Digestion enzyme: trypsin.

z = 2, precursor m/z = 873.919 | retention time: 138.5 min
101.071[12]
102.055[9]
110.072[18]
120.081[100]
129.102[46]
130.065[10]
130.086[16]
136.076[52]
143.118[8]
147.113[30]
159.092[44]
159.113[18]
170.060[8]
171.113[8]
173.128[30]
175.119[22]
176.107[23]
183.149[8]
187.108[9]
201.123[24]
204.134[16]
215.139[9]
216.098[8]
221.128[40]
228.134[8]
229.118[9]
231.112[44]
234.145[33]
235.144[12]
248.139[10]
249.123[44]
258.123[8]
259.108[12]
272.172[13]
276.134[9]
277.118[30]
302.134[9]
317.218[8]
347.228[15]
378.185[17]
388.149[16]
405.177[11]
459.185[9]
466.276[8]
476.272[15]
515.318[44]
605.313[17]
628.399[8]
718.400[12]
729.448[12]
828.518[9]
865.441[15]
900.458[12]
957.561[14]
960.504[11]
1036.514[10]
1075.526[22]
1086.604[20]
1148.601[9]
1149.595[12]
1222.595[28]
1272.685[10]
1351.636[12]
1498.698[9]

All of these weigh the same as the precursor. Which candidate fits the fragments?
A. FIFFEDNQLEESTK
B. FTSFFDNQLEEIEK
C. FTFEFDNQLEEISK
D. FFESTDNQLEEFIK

FTFEFDNQLEEISK, labeled C. Totals of matched b and y ions: 1 for A, 3 for B, 12 for C and 1 for D.

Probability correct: 99%
Fragment ions:
y1 147.113
y2 234.145
y3 347.228
y4 476.272
y5 605.313
y6 718.400
y8 960.504
y9 1075.526
y10 1222.595
y11 1351.636
y12 1498.698
b2 249.123
y1-H2O 129.102
y1-NH3 130.086
b2-H2O 231.112
b3-H2O 378.185
a2 221.128
immonium Q 101.071
immonium E 102.055
immonium F 120.081